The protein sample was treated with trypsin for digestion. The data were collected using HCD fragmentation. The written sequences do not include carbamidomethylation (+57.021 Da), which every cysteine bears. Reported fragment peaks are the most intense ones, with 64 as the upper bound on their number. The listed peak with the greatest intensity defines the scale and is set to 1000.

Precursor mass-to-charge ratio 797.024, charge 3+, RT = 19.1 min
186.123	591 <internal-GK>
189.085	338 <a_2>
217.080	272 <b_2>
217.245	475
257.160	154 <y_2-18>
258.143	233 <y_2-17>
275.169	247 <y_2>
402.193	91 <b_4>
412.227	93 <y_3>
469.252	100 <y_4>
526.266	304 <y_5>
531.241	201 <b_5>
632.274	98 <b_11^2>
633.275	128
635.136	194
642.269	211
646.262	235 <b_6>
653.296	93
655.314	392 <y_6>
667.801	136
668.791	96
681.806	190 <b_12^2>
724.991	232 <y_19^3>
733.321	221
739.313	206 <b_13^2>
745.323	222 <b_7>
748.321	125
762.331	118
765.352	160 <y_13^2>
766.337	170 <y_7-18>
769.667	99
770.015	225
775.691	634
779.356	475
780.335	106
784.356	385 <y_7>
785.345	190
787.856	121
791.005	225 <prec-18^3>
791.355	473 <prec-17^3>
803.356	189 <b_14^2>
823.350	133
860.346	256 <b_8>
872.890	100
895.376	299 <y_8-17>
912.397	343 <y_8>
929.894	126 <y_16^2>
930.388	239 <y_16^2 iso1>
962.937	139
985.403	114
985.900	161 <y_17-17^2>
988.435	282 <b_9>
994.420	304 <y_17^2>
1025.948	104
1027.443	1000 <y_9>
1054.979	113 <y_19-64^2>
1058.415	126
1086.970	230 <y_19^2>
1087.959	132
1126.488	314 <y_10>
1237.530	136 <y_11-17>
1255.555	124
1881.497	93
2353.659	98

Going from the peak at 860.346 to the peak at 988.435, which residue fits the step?
A difference of 128.089 is observed; it matches lysine (K), residue mass 128.095.

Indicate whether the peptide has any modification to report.
Yes. To be listed: oxidation on M10.

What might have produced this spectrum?
SEGKEDVDKM(+15.99)QVDQEEGGHQK (0.99)